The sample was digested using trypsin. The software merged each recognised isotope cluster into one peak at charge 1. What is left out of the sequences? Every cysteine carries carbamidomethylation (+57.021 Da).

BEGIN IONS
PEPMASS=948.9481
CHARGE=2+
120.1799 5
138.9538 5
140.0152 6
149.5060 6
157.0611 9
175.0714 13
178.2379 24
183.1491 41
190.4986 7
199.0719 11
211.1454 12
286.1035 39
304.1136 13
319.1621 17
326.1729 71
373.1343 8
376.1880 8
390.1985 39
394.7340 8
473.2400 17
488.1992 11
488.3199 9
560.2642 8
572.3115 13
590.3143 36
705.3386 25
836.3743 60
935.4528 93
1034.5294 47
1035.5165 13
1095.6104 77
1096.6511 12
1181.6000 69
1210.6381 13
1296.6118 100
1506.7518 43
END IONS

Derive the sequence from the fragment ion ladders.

At charge 2+, a precursor m/z of 948.9481 gives a neutral mass of 1895.882 Da.

Starting from water plus a proton (19.018), the y series reads from the C-terminus:
y(n) 319.1621: +300.1443 = residues not identified by this step
y(n) 390.1985: +71.0364 = A
y(n) 590.3143: +200.1158 = tentatively L/I + S, or T + V, order unknown
y(n) 705.3386: +115.0243 = D
y(n) 836.3743: +131.0357 = M
y(n) 935.4528: +99.0785 = V
y(n) 1034.5294: +99.0766 = V
y(n) 1181.6000: +147.0706 = F
y(n) 1296.6118: +115.0118 = D
y(n) 1506.7518: +210.1400 = tentatively L/I + P, order unknown
Remainder from the last y ion to MH+: 390.14 = residues not identified by this step

b series read N-terminus first; origin at a proton (1.007):
b2 175.0714: +174.0641 = tentatively S + S
b3 304.1136: +129.0422 = E
b5 488.1992: +184.0856 = tentatively P + S, order unknown

The complement of y 1506.7518 lies 87.03 from b 304.1136: S
The complement of y 1506.7518 lies 97.05 from b 488.1992: P
The complement of y 1296.6118 lies 113.09 from b 488.1992: L/I

What the steps support is <174.0641>ESPLDFVVMD<200.1158>A<300.1443>; they leave the rest open. Leu and Ile weigh the same, so both are written L.

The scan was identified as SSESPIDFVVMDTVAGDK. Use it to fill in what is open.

SS weighs 174.064, for the gap of 174.0641.
TV weighs 200.116, for the gap of 200.1158.
GDK weighs 300.143, for the gap of 300.1443.
Peptide mass: 1895.882 Da (calculated).

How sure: near certain, 99%
Ion assignments: b2-H2O = 157.0611, b2 = 175.0714, int PI-CO = 183.1491, int PI = 211.1454, b3-H2O = 286.1035, b3 = 304.1136, y3 = 319.1621, int PID = 326.1729, b4-H2O = 373.1343, int IDF = 376.1880, y4 = 390.1985, int PIDF = 473.2400, b5 = 488.1992, y6-H2O = 572.3115, y6 = 590.3143, y7 = 705.3386, y8 = 836.3743, y9 = 935.4528, y10 = 1034.5294, y11 = 1181.6000, y12 = 1296.6118, y14 = 1506.7518